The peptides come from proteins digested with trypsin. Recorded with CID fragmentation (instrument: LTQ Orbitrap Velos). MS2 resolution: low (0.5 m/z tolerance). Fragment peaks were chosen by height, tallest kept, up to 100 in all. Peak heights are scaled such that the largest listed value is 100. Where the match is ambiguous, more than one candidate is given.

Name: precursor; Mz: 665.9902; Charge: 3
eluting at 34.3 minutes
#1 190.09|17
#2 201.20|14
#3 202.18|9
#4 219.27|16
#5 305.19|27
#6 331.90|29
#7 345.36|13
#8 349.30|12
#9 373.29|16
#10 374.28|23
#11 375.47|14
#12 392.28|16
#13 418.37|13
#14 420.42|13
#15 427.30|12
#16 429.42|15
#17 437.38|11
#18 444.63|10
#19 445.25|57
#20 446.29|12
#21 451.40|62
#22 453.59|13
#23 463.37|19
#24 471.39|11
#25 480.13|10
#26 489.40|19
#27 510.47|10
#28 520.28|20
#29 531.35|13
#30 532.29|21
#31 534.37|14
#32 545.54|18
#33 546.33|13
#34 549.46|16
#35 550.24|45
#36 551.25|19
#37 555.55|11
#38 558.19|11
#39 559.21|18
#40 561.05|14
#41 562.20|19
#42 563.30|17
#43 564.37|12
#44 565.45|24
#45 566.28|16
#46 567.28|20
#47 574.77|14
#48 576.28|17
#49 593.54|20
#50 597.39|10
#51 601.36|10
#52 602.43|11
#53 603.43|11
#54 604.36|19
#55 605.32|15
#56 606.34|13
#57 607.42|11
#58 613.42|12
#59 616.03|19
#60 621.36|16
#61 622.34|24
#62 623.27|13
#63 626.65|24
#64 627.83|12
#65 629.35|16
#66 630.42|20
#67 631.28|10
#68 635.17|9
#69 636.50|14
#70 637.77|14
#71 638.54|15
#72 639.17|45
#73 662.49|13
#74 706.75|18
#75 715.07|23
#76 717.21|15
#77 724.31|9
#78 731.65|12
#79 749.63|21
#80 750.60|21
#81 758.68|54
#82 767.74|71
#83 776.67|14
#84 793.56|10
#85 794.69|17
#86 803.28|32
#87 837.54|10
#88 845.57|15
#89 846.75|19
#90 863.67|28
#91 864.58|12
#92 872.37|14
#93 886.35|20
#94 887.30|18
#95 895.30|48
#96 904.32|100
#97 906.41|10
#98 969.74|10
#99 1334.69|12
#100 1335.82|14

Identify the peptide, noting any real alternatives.
(ac)-M(ox)DSASQDINLNSPNK(itraq8) (0.99)

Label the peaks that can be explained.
[(190.09, "b1"), (305.19, "b2"), (331.90, "y3++"), (392.28, "b3"), (451.40, "y1"), (532.29, "b5-H2O"), (550.24, "b5"), (551.25, "b5 isotope"), (565.45, "y2"), (567.28, "b10++"), (602.43, "y8++"), (662.49, "y3"), (749.63, "y4"), (758.68, "y11-H2O++"), (767.74, "y11++"), (803.28, "y12++"), (845.57, "y5-H2O"), (846.75, "y13++"), (863.67, "y5"), (864.58, "y5 isotope"), (904.32, "y14++"), (906.41, "b8"), (1334.69, "b12")]

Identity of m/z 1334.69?
The ion b12 gives the peak at m/z 1334.69; it corresponds to the first 12 residues (MDSASQDINLNS), charge 1+.